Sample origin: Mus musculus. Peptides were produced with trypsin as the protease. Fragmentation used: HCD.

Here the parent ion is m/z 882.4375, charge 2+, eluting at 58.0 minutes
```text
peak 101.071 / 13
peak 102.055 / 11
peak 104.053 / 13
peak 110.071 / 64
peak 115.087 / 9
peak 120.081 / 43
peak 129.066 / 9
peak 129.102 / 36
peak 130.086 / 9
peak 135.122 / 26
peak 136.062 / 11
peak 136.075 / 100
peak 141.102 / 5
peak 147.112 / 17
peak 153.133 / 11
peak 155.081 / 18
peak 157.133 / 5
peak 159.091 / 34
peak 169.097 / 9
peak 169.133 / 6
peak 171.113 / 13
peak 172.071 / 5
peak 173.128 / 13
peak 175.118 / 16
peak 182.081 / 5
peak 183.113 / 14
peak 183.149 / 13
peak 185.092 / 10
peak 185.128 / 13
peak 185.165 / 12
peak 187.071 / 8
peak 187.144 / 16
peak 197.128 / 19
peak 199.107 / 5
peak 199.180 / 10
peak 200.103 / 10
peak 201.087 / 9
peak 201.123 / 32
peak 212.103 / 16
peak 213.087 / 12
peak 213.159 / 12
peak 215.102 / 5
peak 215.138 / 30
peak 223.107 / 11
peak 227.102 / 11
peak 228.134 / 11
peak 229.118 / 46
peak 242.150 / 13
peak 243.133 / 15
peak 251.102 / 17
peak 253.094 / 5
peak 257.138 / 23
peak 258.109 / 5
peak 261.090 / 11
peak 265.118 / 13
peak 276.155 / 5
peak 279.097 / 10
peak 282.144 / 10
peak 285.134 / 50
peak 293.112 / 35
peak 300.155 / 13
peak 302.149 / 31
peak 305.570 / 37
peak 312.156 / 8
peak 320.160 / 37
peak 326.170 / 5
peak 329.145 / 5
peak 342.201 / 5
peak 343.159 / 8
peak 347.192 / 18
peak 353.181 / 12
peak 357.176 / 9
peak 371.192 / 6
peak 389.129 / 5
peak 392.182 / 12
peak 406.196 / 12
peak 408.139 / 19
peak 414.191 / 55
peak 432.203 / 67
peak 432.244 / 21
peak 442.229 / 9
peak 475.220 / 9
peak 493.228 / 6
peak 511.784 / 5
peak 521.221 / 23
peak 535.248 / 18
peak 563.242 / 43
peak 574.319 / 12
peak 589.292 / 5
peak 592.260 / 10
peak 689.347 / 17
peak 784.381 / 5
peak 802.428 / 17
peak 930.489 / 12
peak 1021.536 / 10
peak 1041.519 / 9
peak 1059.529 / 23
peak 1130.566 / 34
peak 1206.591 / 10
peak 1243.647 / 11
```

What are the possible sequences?
1. LDYELAEQLDNIAEK 99%

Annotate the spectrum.
mz,ion
147.112,y1+
276.155,y2+
347.192,y3+
574.319,y5+
689.347,y6+
802.428,y7+
930.489,y8+
1059.529,y9+
1130.566,y10+
1243.647,y11+
229.118,b2+
392.182,b3+
521.221,b4+
129.102,y1-H2O+
130.086,y1-NH3+
1041.519,y9-H2O+
201.123,a2+
493.228,a4+
329.145,internal AEQ
343.159,internal LDN
353.181,internal EQL-H2O
357.176,internal QLD
371.192,internal EQL
406.196,internal YEL
408.139,internal DYE
442.229,internal LAEQ
101.071,imm(Q)
102.055,imm(E)
136.075,imm(Y)

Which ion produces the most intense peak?
The signal at m/z 136.075 is annotated imm(Y): the immonium ion of tyrosine.

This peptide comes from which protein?
Collagen alpha-3(VI) chain (Col6a3, E9PWQ3), residues 2010 to 2024.

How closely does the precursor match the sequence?
By calculation the m/z is 882.4385, which means an error of -1.2 ppm.